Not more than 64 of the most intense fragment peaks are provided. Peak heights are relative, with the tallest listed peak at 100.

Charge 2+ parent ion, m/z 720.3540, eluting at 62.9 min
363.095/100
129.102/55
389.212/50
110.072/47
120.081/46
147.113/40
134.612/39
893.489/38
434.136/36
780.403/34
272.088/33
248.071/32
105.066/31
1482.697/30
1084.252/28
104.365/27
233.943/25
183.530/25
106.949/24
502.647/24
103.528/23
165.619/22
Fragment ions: 147.11 -> y1+ +K, 389.21 -> y3+ +NQ, 780.40 -> y6+ +FML, 893.49 -> y7+ +L, 248.07 -> b2+ +SC[+57.0215], 363.10 -> b3+ +D, 434.14 -> b4+ +A, 129.10 -> y1-H2O+, 120.08 -> imm(F)
Likeliest peptide: SC[+57.0215]DALLFMLNQK (prob. 99%)
Mods: carbamidomethylation on C2 | Elemental formula: C62H102N16O19S2 | Theoretical neutral mass: 1438.6949 Da | Error: -1.0 ppm | Cleavages seen: 7 of 11 | From protein: Plasmalemma vesicle-associated protein (PLVAP, Q9BX97) | Location: 153-164 | Species: Homo sapiens | Order not fixed by the main ion series: S1-C2, F7-L9, N10-Q11

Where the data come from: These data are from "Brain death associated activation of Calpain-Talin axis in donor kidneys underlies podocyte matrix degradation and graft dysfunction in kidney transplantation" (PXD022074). Sampled organism(s): Homo sapiens. Sample details: run type: fraction series; material: kidney cortex biopsy, pooled; fraction: gel slice 11. Peptides were generated by digestion with trypsin. The instrument in this experiment was Q Exactive HF.